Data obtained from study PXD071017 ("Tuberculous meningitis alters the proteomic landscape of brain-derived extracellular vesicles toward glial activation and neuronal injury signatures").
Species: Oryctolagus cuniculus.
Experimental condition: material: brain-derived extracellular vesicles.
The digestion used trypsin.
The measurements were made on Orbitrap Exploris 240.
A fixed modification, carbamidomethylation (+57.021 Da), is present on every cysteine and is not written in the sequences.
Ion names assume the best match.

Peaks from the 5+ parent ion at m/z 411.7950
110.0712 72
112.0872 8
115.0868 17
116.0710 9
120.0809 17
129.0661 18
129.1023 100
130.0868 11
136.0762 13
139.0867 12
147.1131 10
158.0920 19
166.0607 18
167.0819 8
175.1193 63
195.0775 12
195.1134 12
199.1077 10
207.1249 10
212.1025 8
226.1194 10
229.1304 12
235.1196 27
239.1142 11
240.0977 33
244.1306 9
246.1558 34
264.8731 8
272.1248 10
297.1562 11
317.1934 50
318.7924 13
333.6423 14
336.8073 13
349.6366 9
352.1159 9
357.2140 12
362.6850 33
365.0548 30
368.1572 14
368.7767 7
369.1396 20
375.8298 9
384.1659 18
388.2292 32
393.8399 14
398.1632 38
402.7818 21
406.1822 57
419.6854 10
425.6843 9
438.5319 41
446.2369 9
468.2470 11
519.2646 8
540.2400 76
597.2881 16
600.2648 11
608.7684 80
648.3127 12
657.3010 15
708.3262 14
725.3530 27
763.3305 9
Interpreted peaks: 175.12 y1, 246.16 y2, 317.19 y3, 388.23 y4, 519.26 y5, 648.31 y6, 763.33 y7, 540.24 y9++, 608.77 y10++, 406.18 y10+++, 657.30 y11++, 438.53 y11+++, 158.09 y1-NH3, 239.11 b2-H2O, 240.10 b2-NH3, 368.16 b3-H2O, 369.14 b3-NH3, 725.35 b6-NH3, 362.69 b6-H2O++, 229.13 a2, 207.12 internal-PH-CO, 235.12 internal-PH, 244.13 internal-KD, 357.21 internal-LKD, 110.07 immonium H, 112.09 immonium R-NH3
Leading candidate: QQELKDPHCRDEMAAAR
Conf.: very high, 99%
PTMs: only the fixed ones
Formula: C82H135N29O29S2
Calculated mass: 2053.9422 Da
Error: -1.7 ppm
Intensity explained: 57%
Backbone bonds with an ion: 10 of 16
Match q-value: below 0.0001
Protein match: Catenin alpha-2 (CTNNA2, A0A5F9CDT1)
Residues: 194-210
Order not fixed by the main ion series: Q1-D6, C9-R10